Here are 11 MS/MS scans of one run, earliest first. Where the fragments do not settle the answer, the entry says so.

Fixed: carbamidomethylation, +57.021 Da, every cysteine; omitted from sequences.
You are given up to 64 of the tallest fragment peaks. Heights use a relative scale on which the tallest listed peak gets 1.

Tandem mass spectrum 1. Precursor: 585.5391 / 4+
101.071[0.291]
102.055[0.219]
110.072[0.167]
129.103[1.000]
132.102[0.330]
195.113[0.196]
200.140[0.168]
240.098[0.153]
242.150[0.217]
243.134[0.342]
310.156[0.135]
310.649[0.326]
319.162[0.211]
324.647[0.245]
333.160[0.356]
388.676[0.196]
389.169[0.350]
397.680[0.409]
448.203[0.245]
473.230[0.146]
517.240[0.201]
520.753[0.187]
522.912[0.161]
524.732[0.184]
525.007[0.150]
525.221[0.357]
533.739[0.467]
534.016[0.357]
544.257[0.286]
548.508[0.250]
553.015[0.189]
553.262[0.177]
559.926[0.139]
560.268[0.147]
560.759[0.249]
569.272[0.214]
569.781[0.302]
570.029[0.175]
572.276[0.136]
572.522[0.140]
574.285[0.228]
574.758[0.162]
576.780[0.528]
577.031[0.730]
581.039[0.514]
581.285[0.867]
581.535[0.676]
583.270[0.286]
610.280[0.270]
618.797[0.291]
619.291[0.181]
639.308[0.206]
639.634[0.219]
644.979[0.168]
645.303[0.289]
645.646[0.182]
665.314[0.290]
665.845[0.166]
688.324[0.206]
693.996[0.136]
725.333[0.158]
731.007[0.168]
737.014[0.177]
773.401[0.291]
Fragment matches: y1 at 132.10, y6 at 773.40, y12 2+ at 665.85, b5 at 665.31, b5 2+ at 333.16, b6 2+ at 397.68, b7 2+ at 448.20, b9 2+ at 533.74, b10 2+ at 583.27, b11 2+ at 618.80, b14 3+ at 522.91, b18 3+ at 694.00, y2-H2O at 242.15, y2-NH3 at 243.13, b5-NH3 2+ at 324.65, b6-H2O 2+ at 388.68, b6-NH3 2+ at 389.17, b9-H2O 2+ at 524.73, b9-NH3 2+ at 525.22, b10-NH3 2+ at 574.76, b11-NH3 2+ at 610.28, a1 at 101.07, precursor-H2O 4+ at 581.04, precursor-NH3 4+ at 581.29, int(AK) at 200.14, E immonium at 102.06, H immonium at 110.07, precursor-NH3 4+ iso1 at 581.54
What it could be:
  QNREHETNGVAKSDQKQEQL - 99%
Bond coverage: 10 of 19
Order not shown by the fragments: Q1-H5, K12-D14, Q15-E18

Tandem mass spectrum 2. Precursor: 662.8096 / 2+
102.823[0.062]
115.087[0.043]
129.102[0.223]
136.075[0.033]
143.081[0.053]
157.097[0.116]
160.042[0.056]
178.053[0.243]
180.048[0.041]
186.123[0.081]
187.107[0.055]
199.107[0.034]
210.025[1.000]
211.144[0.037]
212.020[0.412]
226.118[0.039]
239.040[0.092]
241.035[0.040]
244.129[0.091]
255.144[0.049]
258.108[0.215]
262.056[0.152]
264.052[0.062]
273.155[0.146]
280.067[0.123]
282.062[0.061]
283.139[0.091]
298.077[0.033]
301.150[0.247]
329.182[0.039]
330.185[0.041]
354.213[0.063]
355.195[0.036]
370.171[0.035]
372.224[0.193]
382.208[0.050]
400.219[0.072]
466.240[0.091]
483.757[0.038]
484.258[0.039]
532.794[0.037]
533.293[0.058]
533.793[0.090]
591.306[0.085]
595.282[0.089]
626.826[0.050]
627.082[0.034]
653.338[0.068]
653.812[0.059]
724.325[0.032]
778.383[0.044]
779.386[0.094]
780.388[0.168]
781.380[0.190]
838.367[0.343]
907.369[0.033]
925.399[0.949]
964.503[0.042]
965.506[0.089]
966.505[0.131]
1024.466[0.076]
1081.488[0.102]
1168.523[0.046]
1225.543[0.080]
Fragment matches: y4 at 466.24, y5 at 595.28, y6 at 724.33, y8 at 838.37, y9 at 925.40, y10 at 1024.47, y11 at 1081.49, y12 at 1168.52, y13 at 1225.54, b2 at 157.10, b3 at 244.13, b4 at 301.15, b5 at 400.22, b3-H2O at 226.12, b4-H2O at 283.14, b5-H2O at 382.21, a2 at 129.10, a4 at 273.16, a5 at 372.22, int(EGA) at 258.11, Y immonium at 136.08
What it could be:
  VGSGVSGGEEGARY - 99%
Bond coverage: 9 of 13
Order not shown by the fragments: G11-Y14

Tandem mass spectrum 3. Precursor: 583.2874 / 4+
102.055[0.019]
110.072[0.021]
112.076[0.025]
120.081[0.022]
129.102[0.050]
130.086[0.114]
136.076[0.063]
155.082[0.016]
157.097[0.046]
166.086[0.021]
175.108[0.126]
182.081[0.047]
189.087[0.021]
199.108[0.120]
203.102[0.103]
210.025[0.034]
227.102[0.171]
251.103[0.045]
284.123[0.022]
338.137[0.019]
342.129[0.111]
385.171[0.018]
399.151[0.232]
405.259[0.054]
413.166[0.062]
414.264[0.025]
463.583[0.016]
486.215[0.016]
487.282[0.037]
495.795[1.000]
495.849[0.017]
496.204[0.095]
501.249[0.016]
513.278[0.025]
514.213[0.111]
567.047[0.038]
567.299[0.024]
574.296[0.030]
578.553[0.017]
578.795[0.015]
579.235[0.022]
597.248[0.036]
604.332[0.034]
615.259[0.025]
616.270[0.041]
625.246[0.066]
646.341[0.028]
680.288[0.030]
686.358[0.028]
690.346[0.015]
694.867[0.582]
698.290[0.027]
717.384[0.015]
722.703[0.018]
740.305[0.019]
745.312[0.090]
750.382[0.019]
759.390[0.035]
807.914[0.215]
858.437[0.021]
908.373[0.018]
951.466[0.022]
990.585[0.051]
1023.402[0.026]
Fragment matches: y1 at 182.08, y8 at 990.59, y8 2+ at 495.80, y11 2+ at 646.34, y12 2+ at 694.87, y12 3+ at 463.58, y13 2+ at 759.39, y14 2+ at 807.91, y15 2+ at 858.44, y17 2+ at 951.47, b2 at 203.10, b6 at 615.26, y8-NH3 2+ at 487.28, y12-NH3 2+ at 686.36, y13-H2O 2+ at 750.38, b6-H2O at 597.25, a2 at 175.11, int(PG) at 155.08, int(TP) at 199.11, int(PE) at 227.10, int(EPG) at 284.12, int(PED) at 342.13, int(DATP) at 385.17, int(PGED) at 399.15, int(PEDA) at 413.17, int(PGEDP) at 496.20, int(PEDAT) at 514.21, int(PEPGED) at 625.25, E immonium at 102.06, Y immonium at 136.08
What it could be:
  TTPEDATPEPGEDPRVTRAKY - 90%
Bond coverage: 9 of 20
Order not shown by the fragments: P3-E4, D5-A6, G11-D13, P14-K20

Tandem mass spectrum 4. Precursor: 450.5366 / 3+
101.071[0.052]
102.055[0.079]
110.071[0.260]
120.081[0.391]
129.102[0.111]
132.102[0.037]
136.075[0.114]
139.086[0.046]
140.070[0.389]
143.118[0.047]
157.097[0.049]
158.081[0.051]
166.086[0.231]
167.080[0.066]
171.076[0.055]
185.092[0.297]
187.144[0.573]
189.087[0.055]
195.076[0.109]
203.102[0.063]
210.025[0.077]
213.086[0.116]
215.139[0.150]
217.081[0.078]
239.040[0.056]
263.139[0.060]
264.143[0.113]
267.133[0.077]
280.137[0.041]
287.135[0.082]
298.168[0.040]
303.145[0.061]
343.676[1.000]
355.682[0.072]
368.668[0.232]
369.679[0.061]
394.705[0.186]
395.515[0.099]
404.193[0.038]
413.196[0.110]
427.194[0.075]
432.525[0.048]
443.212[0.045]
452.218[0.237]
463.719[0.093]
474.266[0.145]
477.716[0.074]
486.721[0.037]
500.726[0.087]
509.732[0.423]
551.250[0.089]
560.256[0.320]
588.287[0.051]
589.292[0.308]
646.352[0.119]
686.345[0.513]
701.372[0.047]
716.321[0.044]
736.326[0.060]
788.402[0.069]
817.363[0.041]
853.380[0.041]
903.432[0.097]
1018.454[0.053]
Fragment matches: y1 at 166.09, y2 at 303.15, y4 at 588.29, y5 at 701.37, y6 at 788.40, y6 2+ at 394.71, y7 at 903.43, y7 2+ at 452.22, y8 at 1018.45, y8 2+ at 509.73, y9 2+ at 560.26, y7-H2O 2+ at 443.21, y8-H2O 2+ at 500.73, y9-H2O 2+ at 551.25, b2-H2O at 213.09, a1 at 102.06, a2 at 203.10, H immonium at 110.07, F immonium at 120.08
What it could be:
  ETTDDSLREHF - 99%
Bond coverage: 8 of 10
Order not shown by the fragments: E1-T2, R8-E9

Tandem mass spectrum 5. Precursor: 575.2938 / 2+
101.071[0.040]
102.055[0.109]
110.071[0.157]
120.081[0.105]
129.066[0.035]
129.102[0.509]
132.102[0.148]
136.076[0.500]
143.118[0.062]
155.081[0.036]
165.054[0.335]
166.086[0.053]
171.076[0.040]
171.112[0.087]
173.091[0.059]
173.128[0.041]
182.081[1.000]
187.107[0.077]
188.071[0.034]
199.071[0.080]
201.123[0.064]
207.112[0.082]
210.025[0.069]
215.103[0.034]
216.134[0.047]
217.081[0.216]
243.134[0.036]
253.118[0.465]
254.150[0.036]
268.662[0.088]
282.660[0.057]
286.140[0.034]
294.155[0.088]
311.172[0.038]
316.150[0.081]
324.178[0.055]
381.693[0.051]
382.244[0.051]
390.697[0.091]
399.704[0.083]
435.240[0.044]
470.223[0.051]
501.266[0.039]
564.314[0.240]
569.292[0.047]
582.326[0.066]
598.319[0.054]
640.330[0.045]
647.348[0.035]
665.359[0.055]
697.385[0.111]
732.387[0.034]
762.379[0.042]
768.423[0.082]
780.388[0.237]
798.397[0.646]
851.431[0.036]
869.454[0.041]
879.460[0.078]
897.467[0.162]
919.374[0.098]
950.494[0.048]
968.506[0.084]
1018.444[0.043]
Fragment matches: y1 at 182.08, y2 at 253.12, b6 at 582.33, b8 at 798.40, b8 2+ at 399.70, b9 at 897.47, b10 at 968.51, b3-H2O at 311.17, b6-H2O at 564.31, b6-H2O 2+ at 282.66, b7-H2O at 665.36, b8-H2O at 780.39, b8-H2O 2+ at 390.70, b9-H2O at 879.46, b10-H2O at 950.49, a1 at 102.06, a2 at 173.09, int(VA-CO) at 143.12, int(GP) at 155.08, int(VA) at 171.11, int(VT-CO) at 173.13, int(DV-CO) at 187.11, int(TD-H2O) at 199.07, int(VT) at 201.12, int(DV) at 215.10, int(TD) at 217.08, int(GPV) at 254.15, int(DVA) at 286.14, int(VTD) at 316.15, int(KGPV) at 382.24, Y immonium at 136.08
What it could be:
  EAKGPVTDVAY - 90%
Bond coverage: 4 of 10
Order not shown by the fragments: E1-V6, T7-D8

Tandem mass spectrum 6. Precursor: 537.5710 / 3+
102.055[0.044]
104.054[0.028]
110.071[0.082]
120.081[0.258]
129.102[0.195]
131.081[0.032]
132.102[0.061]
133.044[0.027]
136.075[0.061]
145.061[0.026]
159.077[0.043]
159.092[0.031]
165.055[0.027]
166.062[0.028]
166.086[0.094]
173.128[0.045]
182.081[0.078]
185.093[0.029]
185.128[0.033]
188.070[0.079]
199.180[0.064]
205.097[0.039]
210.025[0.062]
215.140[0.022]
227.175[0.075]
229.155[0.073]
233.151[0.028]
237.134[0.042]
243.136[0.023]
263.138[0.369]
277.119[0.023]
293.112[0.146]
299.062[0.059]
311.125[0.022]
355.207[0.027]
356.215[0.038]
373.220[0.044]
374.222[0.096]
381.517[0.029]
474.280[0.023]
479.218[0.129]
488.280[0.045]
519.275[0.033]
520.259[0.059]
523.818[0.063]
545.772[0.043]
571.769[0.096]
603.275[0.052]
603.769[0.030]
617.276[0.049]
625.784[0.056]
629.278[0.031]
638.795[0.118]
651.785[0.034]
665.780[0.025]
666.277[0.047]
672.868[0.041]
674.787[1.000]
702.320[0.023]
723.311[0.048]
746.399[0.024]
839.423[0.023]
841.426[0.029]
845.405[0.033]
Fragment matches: y1 at 166.09, y2 at 263.14, b2 at 277.12, b10 2+ at 617.28, b11 2+ at 674.79, b12 2+ at 723.31, b11-H2O 2+ at 665.78, b11-NH3 2+ at 666.28, int(SA-CO) at 131.08, int(SA) at 159.08, int(PS) at 185.09, E immonium at 102.06, F immonium at 120.08, C(cam) immonium at 133.04
What it could be:
  FEDRRPSANCDPF - 85%
  other - 15%
Bond coverage: 4 of 12
Order not shown by the fragments: F1-E2, D3-C10

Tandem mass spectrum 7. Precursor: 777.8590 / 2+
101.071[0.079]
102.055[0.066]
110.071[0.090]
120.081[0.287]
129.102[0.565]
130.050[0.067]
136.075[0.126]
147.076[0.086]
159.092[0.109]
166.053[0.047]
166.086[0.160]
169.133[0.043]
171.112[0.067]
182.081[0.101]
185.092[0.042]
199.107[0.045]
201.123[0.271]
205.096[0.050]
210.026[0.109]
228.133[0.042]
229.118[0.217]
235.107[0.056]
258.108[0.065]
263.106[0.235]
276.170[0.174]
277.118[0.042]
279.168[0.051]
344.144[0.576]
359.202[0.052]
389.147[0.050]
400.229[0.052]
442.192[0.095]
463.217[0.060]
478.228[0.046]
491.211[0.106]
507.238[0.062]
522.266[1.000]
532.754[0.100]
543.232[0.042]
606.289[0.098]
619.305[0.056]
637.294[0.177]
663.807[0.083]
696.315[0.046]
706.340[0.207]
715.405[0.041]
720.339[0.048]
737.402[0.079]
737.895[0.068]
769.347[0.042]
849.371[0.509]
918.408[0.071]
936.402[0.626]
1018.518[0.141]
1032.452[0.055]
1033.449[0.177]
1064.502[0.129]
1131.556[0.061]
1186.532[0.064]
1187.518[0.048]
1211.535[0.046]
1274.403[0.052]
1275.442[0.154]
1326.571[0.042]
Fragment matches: y1 at 182.08, y4 at 522.27, y5 at 637.29, y7 at 849.37, y8 at 936.40, y9 at 1064.50, y9 2+ at 532.75, y10 2+ at 606.29, y11 2+ at 663.81, y12 2+ at 720.34, b2 at 229.12, b3 at 344.14, b4 at 491.21, b5 at 619.31, b6 at 706.34, b8 at 918.41, b9 at 1033.45, a2 at 201.12, a4 at 463.22, precursor-NH3 2+ at 769.35, int(SP) at 185.09, int(FK) at 276.17, int(DFKS) at 478.23, F immonium at 120.08, Y immonium at 136.08
What it could be:
  DLDFKSPDDPSRY - 99%
Bond coverage: 9 of 12
Order not shown by the fragments: P7-D8, P10-R12

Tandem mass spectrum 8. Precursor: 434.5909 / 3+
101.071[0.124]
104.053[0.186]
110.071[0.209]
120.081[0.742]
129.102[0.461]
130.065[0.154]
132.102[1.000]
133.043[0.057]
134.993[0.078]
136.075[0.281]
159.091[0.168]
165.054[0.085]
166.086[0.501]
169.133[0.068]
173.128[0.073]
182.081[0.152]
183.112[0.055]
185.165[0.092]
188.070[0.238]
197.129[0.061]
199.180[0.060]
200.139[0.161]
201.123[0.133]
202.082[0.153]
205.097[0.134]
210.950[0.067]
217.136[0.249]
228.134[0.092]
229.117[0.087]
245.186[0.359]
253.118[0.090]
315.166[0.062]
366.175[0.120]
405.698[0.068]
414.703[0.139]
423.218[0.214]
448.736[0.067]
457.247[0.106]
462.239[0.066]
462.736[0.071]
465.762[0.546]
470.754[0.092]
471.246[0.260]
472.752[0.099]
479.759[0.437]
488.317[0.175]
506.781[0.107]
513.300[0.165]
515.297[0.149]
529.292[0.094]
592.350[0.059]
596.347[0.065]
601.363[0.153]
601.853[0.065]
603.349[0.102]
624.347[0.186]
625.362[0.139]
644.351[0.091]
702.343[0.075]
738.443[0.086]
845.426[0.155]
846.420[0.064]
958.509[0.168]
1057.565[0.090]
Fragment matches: y1 at 132.10, y2 at 245.19, b2 2+ at 129.10, b5 at 644.35, b7 at 845.43, b7 2+ at 423.22, b8 at 958.51, b8 2+ at 479.76, b9 2+ at 529.29, b7-NH3 2+ at 414.70, b8-H2O 2+ at 470.75, b8-NH3 2+ at 471.25, int(VQS) at 315.17, Q immonium at 101.07, C(cam) immonium at 133.04
What it could be:
  KKCVQSNIVLL - 95%
Bond coverage: 6 of 10
Order not shown by the fragments: C3-Q5, S6-N7

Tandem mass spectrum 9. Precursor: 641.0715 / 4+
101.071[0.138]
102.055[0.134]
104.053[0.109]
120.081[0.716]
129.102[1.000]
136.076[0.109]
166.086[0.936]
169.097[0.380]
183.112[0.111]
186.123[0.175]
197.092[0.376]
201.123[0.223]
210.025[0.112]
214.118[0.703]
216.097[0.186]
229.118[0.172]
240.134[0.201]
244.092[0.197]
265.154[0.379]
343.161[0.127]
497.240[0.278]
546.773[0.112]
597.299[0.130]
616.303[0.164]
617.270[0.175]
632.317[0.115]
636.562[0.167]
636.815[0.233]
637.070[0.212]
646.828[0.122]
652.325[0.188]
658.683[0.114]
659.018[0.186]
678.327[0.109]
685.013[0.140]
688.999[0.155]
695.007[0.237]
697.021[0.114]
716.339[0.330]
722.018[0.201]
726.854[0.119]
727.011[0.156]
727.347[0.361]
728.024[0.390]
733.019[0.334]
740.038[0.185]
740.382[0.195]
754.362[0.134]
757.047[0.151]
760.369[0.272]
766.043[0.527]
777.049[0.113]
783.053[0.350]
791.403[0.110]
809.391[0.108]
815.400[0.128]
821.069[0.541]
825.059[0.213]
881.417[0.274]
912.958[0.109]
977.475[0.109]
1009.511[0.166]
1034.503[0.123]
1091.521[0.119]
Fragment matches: y1 at 166.09, y2 at 265.15, y8 at 881.42, y9 at 1009.51, y17 3+ at 659.02, y21 4+ at 616.30, b2 at 214.12, b3 at 343.16, b8 2+ at 497.24, b9 2+ at 546.77, b11 2+ at 646.83, b2-NH3 at 197.09, a2 at 186.12, precursor-H2O 4+ at 636.56, precursor-NH3 4+ at 636.82, E immonium at 102.06, M immonium at 104.05, F immonium at 120.08, precursor-NH3 4+ iso1 at 637.07
What it could be:
  VNEEDHLRVISMEKGGNMKEVF - 90%
Bond coverage: 11 of 21
Order not shown by the fragments: E4-D5, H6-R8, I10-S11, M12-E13, G15-E20

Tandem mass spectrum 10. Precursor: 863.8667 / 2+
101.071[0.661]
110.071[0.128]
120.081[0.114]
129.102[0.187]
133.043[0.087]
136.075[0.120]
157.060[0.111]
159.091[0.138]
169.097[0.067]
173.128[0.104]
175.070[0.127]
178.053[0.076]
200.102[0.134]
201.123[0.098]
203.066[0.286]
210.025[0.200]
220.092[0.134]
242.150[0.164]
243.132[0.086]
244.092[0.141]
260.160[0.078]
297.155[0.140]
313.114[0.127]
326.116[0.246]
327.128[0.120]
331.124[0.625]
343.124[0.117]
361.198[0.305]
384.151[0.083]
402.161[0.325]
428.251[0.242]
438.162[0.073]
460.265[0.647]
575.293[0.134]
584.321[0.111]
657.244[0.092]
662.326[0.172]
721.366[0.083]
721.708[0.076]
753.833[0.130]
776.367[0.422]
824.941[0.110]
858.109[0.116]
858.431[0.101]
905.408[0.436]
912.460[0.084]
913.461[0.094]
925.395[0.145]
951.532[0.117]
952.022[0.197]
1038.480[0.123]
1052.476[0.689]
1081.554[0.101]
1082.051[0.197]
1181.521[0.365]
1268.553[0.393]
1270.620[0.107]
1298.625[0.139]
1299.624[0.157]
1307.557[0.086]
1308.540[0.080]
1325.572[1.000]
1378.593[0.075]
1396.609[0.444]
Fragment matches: y2 at 361.20, y3 at 460.27, y4 at 575.29, y5 at 662.33, y6 at 776.37, y7 at 905.41, y8 at 1052.48, y9 at 1181.52, y10 at 1268.55, y11 at 1325.57, y12 at 1396.61, b2 at 203.07, b3 at 331.12, b4 at 402.16, y11-H2O at 1307.56, y11-NH3 at 1308.54, y12-H2O at 1378.59, y13-H2O 2+ at 753.83, b3-H2O at 313.11, b4-H2O at 384.15, b7-H2O at 657.24, a2 at 175.07, int(QA) at 200.10, int(DQ) at 244.09, Q immonium at 101.07, F immonium at 120.08, W immonium at 159.09
What it could be:
  SDQAGSEFENSDVRW - 99%
Bond coverage: 12 of 14
Order not shown by the fragments: S1-D2, R14-W15

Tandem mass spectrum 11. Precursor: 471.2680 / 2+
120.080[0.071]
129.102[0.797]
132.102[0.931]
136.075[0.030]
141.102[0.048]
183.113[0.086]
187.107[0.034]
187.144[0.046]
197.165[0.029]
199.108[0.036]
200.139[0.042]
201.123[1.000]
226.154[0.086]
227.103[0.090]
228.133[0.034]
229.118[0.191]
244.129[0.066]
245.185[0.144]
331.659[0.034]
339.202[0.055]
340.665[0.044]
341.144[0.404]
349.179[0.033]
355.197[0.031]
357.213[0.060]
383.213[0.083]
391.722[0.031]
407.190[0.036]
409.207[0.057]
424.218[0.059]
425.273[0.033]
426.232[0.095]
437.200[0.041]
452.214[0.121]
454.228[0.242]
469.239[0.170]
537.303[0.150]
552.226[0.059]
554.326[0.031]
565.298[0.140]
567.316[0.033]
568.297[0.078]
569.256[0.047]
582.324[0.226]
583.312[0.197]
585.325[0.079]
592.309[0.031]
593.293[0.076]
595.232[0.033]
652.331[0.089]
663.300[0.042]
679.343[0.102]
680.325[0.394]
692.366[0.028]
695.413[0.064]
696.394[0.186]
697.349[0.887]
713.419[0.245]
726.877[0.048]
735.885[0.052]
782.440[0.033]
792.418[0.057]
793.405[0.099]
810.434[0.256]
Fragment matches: y1 at 132.10, y2 at 245.19, y5 at 585.33, y6 at 713.42, b2 at 229.12, b3 at 357.21, b5 at 583.31, b6 at 697.35, b6 2+ at 349.18, b7 at 810.43, y5-H2O at 567.32, y5-NH3 at 568.30, y6-H2O at 695.41, y6-NH3 at 696.39, b3-H2O at 339.20, b5-H2O at 565.30, b6-H2O at 679.34, b6-NH3 at 680.33, b6-NH3 2+ at 340.67, b7-H2O at 792.42, b7-NH3 at 793.41, a2 at 201.12, a7 at 782.44, int(PE-CO) at 199.11, int(NI-CO) at 200.14, int(KP) at 226.15, int(PE) at 227.10, int(NI) at 228.13, int(PEN) at 341.14, int(KPE) at 355.20, int(PENI) at 454.23, int(KPEN) at 469.24
What it could be:
  DLKPENIL - 25%
  DLKPENLL - 25%
  DIKPENIL - 25%
  DIKPENLL - 10%
  other - 15%

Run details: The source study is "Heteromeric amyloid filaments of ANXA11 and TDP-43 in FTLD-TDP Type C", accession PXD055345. The sample material stems from Homo sapiens. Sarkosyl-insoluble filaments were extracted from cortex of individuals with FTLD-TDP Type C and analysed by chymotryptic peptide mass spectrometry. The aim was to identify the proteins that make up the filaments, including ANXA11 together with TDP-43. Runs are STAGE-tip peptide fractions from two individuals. Experimental condition: material: prefrontal cortex, sarkosyl-insoluble filament extract; clinical group: FTLD-TDP type C; extract: sarkosyl-insoluble, chymotrypsin digest; fraction: 1. The peptides come from proteins digested with chymotrypsin. Instrument used: Q Exactive Plus. Fragmentation used: HCD.